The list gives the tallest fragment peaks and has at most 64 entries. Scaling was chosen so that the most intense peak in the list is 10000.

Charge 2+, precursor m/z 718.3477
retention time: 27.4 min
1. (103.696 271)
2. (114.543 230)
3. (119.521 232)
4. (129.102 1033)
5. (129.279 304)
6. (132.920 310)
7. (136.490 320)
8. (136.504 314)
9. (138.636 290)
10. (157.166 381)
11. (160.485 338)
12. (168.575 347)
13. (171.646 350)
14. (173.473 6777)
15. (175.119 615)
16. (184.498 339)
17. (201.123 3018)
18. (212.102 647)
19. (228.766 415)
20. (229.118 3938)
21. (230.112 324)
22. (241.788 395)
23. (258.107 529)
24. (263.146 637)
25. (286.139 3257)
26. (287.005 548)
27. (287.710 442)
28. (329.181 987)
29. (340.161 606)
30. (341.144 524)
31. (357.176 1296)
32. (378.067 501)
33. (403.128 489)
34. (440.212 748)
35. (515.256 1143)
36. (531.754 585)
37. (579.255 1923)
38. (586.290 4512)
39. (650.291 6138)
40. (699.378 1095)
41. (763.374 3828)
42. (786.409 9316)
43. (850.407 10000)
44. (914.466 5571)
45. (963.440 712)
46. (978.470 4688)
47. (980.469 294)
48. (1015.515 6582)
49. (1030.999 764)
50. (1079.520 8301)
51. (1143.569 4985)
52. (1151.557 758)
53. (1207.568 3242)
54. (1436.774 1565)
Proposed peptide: VEGATQSLAEQM(ox)R
Reliability: very strong, 99%
Chemical formula: C57H98N18O23S
Monoisotopic mass: 1434.6773 Da
Cleavages seen: 9 of 12
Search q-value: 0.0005
Organism: Homo sapiens
Measured neutral mass: 1434.681 Da
Order taken from the database: V1-E2, E10-M12
Peak identities:
y1+ 175.119
a2+ 201.123
int(TQ-H2O) 212.102
b2+ 229.118
int(TQ) 230.112
int(EQ) 258.107
b3+ 286.139
a4+ 329.181
b4+ 357.176
b5-H2O+ 440.212
y4-CH4SO+ 515.256
y4+ 579.255
y5-CH4SO+ 586.290
y5+ 650.291
y6-CH4SO+ 699.378
y6+ 763.374
y7-CH4SO+ 786.409
y7+ 850.407
y8-CH4SO+ 914.466
y8+ 978.470
y9-CH4SO+ 1015.515
y9+ 1079.520
y11-CH4SO+ 1143.569
y11+ 1207.568

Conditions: Derived from Homo sapiens. Peptides presented by HLA-DQ8 were immunopurified from one EBV-transformed B lymphoblastoid cell line to identify linear, spliced and modified peptides. The design is a single sample split into HPLC fractions, with no comparison between conditions. Sample details: material: B lymphoblastoid cells (EBV-transformed), HLA-DQ8 immunopurified peptides; extract: anti-HLA-DQ immunoaffinity, acid elution. No enzymatic digestion preceded the measurement of these peptides. Source instrument: Orbitrap Fusion.